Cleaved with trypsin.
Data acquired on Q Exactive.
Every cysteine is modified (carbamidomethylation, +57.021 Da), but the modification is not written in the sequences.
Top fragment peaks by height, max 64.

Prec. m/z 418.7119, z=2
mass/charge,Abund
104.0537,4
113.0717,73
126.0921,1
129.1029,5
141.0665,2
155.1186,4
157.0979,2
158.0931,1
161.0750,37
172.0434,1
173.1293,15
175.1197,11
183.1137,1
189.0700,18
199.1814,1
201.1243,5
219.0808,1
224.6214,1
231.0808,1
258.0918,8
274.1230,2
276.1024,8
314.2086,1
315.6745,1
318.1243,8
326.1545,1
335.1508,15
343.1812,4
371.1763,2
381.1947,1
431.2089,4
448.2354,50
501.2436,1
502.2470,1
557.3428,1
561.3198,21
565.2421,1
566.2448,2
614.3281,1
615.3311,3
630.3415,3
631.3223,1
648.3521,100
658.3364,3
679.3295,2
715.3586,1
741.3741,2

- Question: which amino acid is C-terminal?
  Arginine, i.e. R.

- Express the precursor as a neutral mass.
  835.409 Da. Working: subtract the proton mass 1.00728 from the m/z, then multiply by 2.

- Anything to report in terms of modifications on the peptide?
  None.

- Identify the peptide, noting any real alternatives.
  - GMSLLCR (confidence 99%)

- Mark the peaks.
    104.05 imm(M)
  158.09 y1-NH3
  161.08 a2
  173.13 internal SL-CO
  175.12 y1
  183.11 internal SL-H2O
  189.07 b2
  201.12 internal SL
  219.08 internal MS
  258.09 b3-H2O
  274.12 internal LC
  276.10 b3
  314.21 internal SLL
  315.67 y5-H2O++
  318.12 y2-NH3
  335.15 y2
  371.18 b4-H2O
  381.19 y6-H2O++
  431.21 y3-NH3
  448.24 y3
  561.32 y4
  630.34 y5-H2O
  631.32 y5-NH3
  648.35 y5

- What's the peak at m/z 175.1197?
  It is y1 at m/z 175.1197: the last residue (R), charge 1+.

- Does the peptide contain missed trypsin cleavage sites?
  None were missed.